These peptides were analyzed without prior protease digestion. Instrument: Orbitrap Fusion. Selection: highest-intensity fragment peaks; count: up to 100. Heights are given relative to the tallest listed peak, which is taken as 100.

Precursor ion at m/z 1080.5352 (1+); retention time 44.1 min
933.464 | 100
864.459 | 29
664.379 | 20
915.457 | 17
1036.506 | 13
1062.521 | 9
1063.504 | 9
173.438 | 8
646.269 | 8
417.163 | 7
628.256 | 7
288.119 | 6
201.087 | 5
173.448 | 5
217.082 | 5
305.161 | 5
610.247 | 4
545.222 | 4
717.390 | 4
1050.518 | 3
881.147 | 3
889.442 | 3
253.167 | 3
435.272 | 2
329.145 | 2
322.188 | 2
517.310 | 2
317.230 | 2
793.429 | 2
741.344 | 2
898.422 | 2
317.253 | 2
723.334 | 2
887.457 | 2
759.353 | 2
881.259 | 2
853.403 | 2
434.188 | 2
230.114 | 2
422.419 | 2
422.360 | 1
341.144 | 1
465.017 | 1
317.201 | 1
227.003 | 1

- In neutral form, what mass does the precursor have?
  Neutral mass = 1 × (m/z − 1.00728) = 1079.528 Da.

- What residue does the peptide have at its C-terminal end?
  Phenylalanine (F)

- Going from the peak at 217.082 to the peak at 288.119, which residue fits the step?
  The gap amounts to 71.037; the matching residue is alanine (A) at residue mass 71.037.

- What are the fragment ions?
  {"y2 +RF": 322.188, "y3 +L": 435.272, "y5 +QT": 664.379, "y6 +E": 793.429, "y7 +A": 864.459, "b2 +SE": 217.082, "b3 +A": 288.119, "b4 +E": 417.163, "b5 +Q": 545.222, "b6 +T": 646.269, "b7 +L": 759.353, "b8 +R": 915.457, "b6-H2O": 628.256, "b7-H2O": 741.344, "b8-NH3": 898.422, "a8": 887.457, "precursor-H2O": 1062.521, "precursor-NH3": 1063.504, "EA internal": 201.087, "QT internal": 230.114, "AEQ internal": 329.145}

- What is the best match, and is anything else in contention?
    SEAEQTLRF, 99%

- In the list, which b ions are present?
  b2, b3, b4, b5, b6, b7 and b8.

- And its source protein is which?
  Microtubule-actin cross-linking factor 1, isoforms 6/7 (MACF1, O94854), residues 2913 to 2921.

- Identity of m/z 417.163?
  The peak at m/z 417.163 is assigned to b4, which represents the first 4 residues (SEAE), charge 1+.